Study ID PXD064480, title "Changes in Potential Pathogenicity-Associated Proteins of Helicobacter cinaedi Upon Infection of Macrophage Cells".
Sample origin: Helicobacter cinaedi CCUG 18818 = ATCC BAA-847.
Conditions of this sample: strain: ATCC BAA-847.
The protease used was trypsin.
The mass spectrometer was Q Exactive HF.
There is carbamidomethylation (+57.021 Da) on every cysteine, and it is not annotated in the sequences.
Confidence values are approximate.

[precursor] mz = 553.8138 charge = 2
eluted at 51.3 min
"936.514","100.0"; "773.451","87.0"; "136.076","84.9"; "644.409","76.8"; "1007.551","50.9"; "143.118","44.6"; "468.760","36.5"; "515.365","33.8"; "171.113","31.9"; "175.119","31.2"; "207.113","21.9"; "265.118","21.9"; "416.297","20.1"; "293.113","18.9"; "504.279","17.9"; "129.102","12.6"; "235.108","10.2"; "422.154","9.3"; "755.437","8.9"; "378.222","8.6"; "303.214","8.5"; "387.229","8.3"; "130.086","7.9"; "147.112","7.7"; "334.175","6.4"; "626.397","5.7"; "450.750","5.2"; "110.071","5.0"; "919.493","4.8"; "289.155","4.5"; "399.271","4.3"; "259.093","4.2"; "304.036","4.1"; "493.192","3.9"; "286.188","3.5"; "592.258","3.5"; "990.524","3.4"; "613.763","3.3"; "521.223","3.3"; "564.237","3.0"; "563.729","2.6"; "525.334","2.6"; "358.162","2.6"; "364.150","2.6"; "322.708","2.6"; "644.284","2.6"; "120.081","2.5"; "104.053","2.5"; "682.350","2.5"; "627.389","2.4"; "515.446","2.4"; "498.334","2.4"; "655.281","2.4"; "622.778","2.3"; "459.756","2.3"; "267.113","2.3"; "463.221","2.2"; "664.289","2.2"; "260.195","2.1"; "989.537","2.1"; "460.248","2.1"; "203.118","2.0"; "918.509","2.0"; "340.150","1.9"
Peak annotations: [(175.119, "y1 +R"), (303.214, "y2 +K"), (416.297, "y3 +L"), (515.365, "y4 +V"), (644.409, "y5 +E"), (322.708, "y5(2+)"), (773.451, "y6 +E"), (387.229, "y6(2+)"), (936.514, "y7 +Y"), (468.760, "y7(2+)"), (1007.551, "y8 +A"), (504.279, "y8(2+)"), (171.113, "b2 +VA"), (334.175, "b3 +Y"), (463.221, "b4 +E"), (592.258, "b5 +E"), (286.188, "y2-NH3"), (399.271, "y3-NH3"), (498.334, "y4-NH3"), (626.397, "y5-H2O"), (755.437, "y6-H2O"), (378.222, "y6-H2O(2+)"), (918.509, "y7-H2O"), (919.493, "y7-NH3"), (459.756, "y7-H2O(2+)"), (460.248, "y7-NH3(2+)"), (989.537, "y8-H2O"), (990.524, "y8-NH3"), (143.118, "a2"), (207.113, "AY-CO internal"), (235.108, "AY internal"), (259.093, "EE internal"), (265.118, "YE-CO internal"), (293.113, "YE internal"), (340.150, "EEV-H2O internal"), (358.162, "EEV internal"), (364.150, "AYE internal"), (422.154, "YEE internal"), (493.192, "AYEE internal"), (521.223, "YEEV internal"), (136.076, "imm(Y)")]
Peptide: VAYEEVLKR
Estimated confidence: 99%
Modifications: none
Chemical formula: C50H83N13O15
Calculated monoisotopic mass: 1105.6132 Da
Intensity explained: 90%
Cleavages seen: 8 of 8
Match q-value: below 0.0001
Source protein: Phosphoribosylaminoimidazole-succinocarboxamide synthase (purC, A0ABN0BBS4)
Protein positions: 225-233
Measured neutral mass: 1105.613 Da